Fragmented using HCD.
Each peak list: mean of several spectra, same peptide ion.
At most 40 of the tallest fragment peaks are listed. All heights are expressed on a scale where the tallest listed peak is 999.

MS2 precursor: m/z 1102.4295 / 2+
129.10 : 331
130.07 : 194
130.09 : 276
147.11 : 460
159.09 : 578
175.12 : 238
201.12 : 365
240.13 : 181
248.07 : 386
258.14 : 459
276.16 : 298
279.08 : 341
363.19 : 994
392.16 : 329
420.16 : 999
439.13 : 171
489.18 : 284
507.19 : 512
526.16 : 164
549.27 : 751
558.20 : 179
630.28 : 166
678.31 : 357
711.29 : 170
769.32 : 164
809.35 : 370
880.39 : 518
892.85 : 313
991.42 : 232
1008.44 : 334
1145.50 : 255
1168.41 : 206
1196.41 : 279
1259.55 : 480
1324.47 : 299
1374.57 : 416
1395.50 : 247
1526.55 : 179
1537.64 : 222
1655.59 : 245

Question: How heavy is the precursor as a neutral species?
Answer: Multiplying (m/z − 1.00728) by 2 gives a neutral mass of 2202.844 Da.

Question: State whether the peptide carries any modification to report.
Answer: Yes, it has cyclised carbamidomethylation on C1 and carbamidomethylation on C5.

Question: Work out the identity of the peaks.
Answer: 147.11 = y1+, 276.16 = y2+, 363.19 = y3+, 549.27 = y4+, 678.31 = y5+, 809.35 = y6+, 880.39 = y7+, 1008.44 = y8+, 1145.50 = y9+, 1259.55 = y11+, 630.28 = y11++, 1374.57 = y12+, 1537.64 = y13+, 769.32 = y13++, 892.85 = y15++, 420.16 = b3+, 507.19 = b4+, 1196.41 = b10+, 1324.47 = b11+, 1395.50 = b12+, 1526.55 = b13+, 1655.59 = b14+, 129.10 = y1-H2O+, 130.09 = y1-NH3+, 258.14 = y2-H2O+, 991.42 = y8-NH3+, 489.18 = b4-H2O+, 279.08 = a2+, 392.16 = a3+, 1168.41 = a10+, 201.12 = internal IS, 248.07 = internal SC[Carbamidomethyl], 439.13 = internal C[Carbamidomethyl]YD, 526.16 = internal SC[Carbamidomethyl]YD, 159.09 = Imm-W

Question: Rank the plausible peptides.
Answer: C[Pyro-carbamidomethyl]YISC[Carbamidomethyl]YDGGHQAMEWSEK
P(correct): 99%

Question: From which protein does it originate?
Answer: NAD-dependent dihydropyrimidine dehydrogenase subunit PreA (preA, P25889), residues 350 to 367.

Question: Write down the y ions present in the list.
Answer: y1, y2, y3, y4, y5, y6, y7, y8, y9, y11, y12, y13 and y15.